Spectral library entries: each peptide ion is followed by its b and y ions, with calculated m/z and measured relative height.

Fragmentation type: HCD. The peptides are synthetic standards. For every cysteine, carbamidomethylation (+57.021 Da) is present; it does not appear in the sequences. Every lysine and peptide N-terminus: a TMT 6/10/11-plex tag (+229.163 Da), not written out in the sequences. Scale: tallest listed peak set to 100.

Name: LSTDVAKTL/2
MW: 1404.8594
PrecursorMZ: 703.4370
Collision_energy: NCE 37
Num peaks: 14
343.254 48 b(1)+
430.286 20 b(2)+
531.334 9 b(3)+
587.366 44 b(7)++
590.407 22 y(3)+
637.890 24 b(8)++
646.361 100 b(4)+
661.445 27 y(4)+
745.429 27 b(5)+
760.513 36 y(5)+
816.466 20 b(6)+
875.540 9 y(6)+
976.588 11 y(7)+
1063.620 34 y(8)+

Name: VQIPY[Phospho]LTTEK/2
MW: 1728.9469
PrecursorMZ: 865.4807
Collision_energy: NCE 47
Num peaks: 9
329.239 70 b(1)+
376.276 21 y(1)+
457.297 100 b(2)+
505.318 9 y(2)+
570.381 13 b(3)+
606.366 9 y(3)+
707.414 7 y(4)+
820.498 4 y(5)+
1160.580 2 y(7)+

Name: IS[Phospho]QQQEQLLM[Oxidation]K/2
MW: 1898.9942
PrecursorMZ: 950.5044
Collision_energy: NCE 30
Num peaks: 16
343.254 100 b(1)+
376.276 86 y(1)+
510.253 18 b(2)+
523.311 40 y(2)+
636.395 35 y(3)+
749.479 20 y(4)+
766.370 21 b(4)+
877.538 22 y(5)+
1006.580 16 y(6)+
1023.471 12 b(6)+
1134.639 17 y(7)+
1151.530 7 b(7)+
1262.698 12 y(8)+
1264.614 11 b(8)+
1377.698 12 b(9)+
1390.756 10 y(9)+

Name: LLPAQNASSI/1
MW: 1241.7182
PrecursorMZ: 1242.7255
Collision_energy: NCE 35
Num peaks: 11
343.254 100 b(1)+
456.338 88 b(2)+
553.391 6 b(3)+
619.305 1 y(6)+
624.428 16 b(4)+
752.487 11 b(5)+
787.394 5 y(8)+
866.530 12 b(6)+
900.479 1 y(9)+
937.567 4 b(7)+
1024.599 2 b(8)+